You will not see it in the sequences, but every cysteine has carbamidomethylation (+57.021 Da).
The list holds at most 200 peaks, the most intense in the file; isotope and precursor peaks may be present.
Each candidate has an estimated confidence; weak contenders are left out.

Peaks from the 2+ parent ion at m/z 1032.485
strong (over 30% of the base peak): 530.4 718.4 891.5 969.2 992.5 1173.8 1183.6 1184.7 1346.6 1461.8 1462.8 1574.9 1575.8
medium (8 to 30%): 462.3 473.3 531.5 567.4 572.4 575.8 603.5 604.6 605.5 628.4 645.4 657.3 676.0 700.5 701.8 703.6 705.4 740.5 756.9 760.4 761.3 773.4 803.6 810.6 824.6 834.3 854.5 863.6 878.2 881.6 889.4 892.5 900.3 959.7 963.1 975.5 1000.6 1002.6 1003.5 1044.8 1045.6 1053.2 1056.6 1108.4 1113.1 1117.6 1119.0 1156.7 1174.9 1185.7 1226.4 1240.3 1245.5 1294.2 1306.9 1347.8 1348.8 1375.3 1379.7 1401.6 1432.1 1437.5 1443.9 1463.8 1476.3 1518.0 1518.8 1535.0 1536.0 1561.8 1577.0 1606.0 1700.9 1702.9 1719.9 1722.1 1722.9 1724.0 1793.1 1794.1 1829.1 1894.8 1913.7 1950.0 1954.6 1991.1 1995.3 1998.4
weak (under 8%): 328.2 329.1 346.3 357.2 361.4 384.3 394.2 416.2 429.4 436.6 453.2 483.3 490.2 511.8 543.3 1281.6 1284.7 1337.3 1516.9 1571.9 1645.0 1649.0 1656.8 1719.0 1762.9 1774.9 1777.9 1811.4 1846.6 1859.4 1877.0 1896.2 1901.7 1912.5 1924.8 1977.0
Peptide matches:
* [Acetyl]-KTAFIDYYEMDDALQAK [fair, 75%]
* K[Acetyl]TAFIDYYEMDDALQAK [speculative, 5%]
Too few site-determining ions to place the modification firmly.
Neutral mass: 2062.955 Da
Fragment matches (best match):
m/z 328.2: y3-H2O
m/z 346.3: y3
m/z 462.3: a4
m/z 473.3: b4-NH3
m/z 490.2: b4
m/z 530.4: y5
m/z 531.5: y5 iso1
m/z 603.5: b5
m/z 604.6: b5 iso1
m/z 628.4: y6-NH3
m/z 645.4: y6
m/z 700.5: b6-H2O
m/z 718.4: b6
m/z 760.4: y7
m/z 761.3: y7 iso1
m/z 863.6: b7-H2O
m/z 881.6: b7
m/z 891.5: y8
m/z 892.5: y8 iso1
m/z 1002.6: y9-H2O
m/z 1044.8: b8
m/z 1156.7: b9-NH3
m/z 1173.8: b9
m/z 1174.9: b9 iso1
m/z 1183.6: y10
m/z 1184.7: y10 iso1
m/z 1346.6: y11
m/z 1347.8: y11 iso1
m/z 1461.8: y12
m/z 1462.8: y12 iso1
m/z 1516.9: b12-H2O
m/z 1574.9: y13
m/z 1575.8: y13 iso1
m/z 1606.0: b13
m/z 1700.9: b14-H2O
m/z 1719.0: b14
m/z 1774.9: y15-H2O
m/z 1793.1: y15
m/z 1794.1: y15 iso1
m/z 1877.0: y16-NH3

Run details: Species sampled: Arabidopsis thaliana. Protein digestion was performed with trypsin. Instrument used: LTQ Orbitrap Velos. Low-resolution MS/MS; allow 0.5 m/z on fragment masses.